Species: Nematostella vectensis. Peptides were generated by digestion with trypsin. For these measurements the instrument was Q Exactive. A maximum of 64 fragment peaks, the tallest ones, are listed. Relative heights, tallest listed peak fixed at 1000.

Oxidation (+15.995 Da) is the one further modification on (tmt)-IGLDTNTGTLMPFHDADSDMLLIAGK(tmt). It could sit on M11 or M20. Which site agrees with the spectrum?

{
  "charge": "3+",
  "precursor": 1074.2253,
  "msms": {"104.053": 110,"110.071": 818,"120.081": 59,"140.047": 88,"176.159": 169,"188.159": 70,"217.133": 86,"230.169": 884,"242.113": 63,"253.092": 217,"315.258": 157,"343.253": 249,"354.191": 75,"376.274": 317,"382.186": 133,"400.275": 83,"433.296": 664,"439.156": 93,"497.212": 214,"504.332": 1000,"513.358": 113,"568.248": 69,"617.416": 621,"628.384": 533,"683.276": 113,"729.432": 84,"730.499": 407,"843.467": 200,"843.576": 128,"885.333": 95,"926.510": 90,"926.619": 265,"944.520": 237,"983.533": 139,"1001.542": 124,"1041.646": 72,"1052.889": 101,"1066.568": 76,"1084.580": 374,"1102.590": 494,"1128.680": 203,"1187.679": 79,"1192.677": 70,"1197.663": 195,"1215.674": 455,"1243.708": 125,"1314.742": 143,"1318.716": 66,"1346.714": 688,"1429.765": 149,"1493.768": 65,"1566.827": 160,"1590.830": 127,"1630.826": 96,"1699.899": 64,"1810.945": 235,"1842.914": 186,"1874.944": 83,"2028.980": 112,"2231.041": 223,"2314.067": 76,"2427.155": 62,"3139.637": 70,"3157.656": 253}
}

The site is M20, and the peptide is written (tmt)-IGLDTNTGTLMPFHDADSDM(ox)LLIAGK(tmt). Localization to M20 is in line with b11 at 1346.714, b15 at 1842.914 and b19 at 2231.041; localization to M11 is not.

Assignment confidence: high
Ions assigned: imm M (104.053) | imm H (110.071) | imm F (120.081) | intact tag (230.169) | internal HD (253.092) | a1 (315.258) | b1 (343.253) | y1 (376.274) | internal PFH (382.186) | b2 (400.275) | y2 (433.296) | internal HDAD (439.156) | internal PFHD (497.212) | y3 (504.332) | b3 (513.358) | internal PFHDA (568.248) | y4 (617.416) | b4 (628.384) | internal PFHDAD (683.276) | b5 (729.432) | y5 (730.499) | b6 (843.467) | y6 (843.576) | b7-H2O (926.510) | y7-CH4SO (926.619) | b7 (944.520) | b8-H2O (983.533) | b8 (1001.542) | y8-CH4SO (1041.646) | p-CH4SO+++ (1052.889) | b9-H2O (1084.580) | b9 (1102.590) | y9-CH4SO (1128.680) | a10 (1187.679) | y9 (1192.677) | b10-H2O (1197.663) | b10 (1215.674) | y10-CH4SO (1243.708) | y11-CH4SO (1314.742) | a11 (1318.716) | b11 (1346.714) | y12-CH4SO (1429.765) | y12 (1493.768) | y13-CH4SO (1566.827) | b13 (1590.830) | y13 (1630.826) | y15-CH4SO (1810.945) | b15 (1842.914) | y15 (1874.944) | b17 (2028.980) | b19 (2231.041) | b20-CH4SO (2314.067) | b21-CH4SO (2427.155)